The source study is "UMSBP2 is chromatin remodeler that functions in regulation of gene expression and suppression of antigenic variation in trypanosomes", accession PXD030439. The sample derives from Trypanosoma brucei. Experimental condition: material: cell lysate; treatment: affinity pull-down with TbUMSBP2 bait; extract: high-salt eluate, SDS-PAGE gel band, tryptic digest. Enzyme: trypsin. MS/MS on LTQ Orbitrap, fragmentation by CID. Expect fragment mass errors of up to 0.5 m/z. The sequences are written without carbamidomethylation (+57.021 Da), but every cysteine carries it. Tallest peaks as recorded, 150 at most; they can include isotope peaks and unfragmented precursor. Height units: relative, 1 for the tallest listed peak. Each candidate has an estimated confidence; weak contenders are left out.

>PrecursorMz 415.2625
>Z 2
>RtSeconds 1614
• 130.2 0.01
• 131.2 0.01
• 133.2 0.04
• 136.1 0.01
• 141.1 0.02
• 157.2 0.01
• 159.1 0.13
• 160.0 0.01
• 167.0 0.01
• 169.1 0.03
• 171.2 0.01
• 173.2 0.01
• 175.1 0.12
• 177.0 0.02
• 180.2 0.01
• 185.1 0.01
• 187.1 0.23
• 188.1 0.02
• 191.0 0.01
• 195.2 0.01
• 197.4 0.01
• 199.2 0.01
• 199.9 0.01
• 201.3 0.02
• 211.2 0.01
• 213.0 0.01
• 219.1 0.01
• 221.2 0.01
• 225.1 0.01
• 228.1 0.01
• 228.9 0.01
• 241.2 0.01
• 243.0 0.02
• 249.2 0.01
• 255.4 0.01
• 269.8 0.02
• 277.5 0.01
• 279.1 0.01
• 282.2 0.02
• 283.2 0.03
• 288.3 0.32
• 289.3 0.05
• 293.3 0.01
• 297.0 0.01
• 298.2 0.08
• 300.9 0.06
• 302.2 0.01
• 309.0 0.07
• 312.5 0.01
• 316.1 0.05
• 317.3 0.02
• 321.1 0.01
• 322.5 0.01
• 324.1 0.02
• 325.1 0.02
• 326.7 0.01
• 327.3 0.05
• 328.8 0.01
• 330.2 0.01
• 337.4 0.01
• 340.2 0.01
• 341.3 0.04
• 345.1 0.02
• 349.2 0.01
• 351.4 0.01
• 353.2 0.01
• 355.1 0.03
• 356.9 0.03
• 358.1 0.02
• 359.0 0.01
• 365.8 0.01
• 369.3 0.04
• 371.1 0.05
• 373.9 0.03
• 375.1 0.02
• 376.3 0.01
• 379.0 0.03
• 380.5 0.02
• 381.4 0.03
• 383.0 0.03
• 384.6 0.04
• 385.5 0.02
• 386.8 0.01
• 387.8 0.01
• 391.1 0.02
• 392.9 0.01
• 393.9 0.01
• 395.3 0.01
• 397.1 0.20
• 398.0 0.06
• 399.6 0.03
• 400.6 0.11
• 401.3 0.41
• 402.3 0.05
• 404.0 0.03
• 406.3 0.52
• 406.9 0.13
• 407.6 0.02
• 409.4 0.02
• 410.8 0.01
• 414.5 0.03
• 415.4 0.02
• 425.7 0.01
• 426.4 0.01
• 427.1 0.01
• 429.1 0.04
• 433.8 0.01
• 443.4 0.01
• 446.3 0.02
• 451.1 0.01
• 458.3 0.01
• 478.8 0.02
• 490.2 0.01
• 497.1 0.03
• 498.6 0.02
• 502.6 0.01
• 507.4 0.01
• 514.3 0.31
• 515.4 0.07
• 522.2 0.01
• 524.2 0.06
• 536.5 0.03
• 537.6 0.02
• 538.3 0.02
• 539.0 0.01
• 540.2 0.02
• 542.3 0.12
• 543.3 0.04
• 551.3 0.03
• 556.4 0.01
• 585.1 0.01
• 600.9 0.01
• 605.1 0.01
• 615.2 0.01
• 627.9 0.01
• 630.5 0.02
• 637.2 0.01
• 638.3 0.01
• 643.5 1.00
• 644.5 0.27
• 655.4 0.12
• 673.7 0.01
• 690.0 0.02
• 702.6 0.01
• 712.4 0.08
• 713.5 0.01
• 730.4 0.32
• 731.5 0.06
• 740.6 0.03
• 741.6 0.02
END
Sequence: VSELLIR
Probability correct: 98%
Competing matches: none
Mods: none
Elemental formula: C37H68N10O11
Monoisotopic mass: 828.5069 Da
Error: +4.3 ppm
Bond coverage: 6 of 6
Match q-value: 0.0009
Measured neutral mass: 828.510 Da
Matched peaks:
ion	m/z
y(1)+	175.1
y(2)+	288.3
y(3)+	401.3
y(4)+	514.3
y(5)+	643.5
y(6)+	730.4
b(2)+	187.1
b(3)+	316.1
b(5)+	542.3
b(6)+	655.4
y(6)-H2O+	712.4
b(2)-H2O+	169.1
b(3)-H2O+	298.2
a(2)+	159.1
precursor-H2O++	406.3
y(3)+ isotope	402.3
y(4)+ isotope	515.4
b(5)+ isotope	543.3
y(5)+ isotope	644.5
y(6)-H2O+ isotope	713.5
y(6)+ isotope	731.5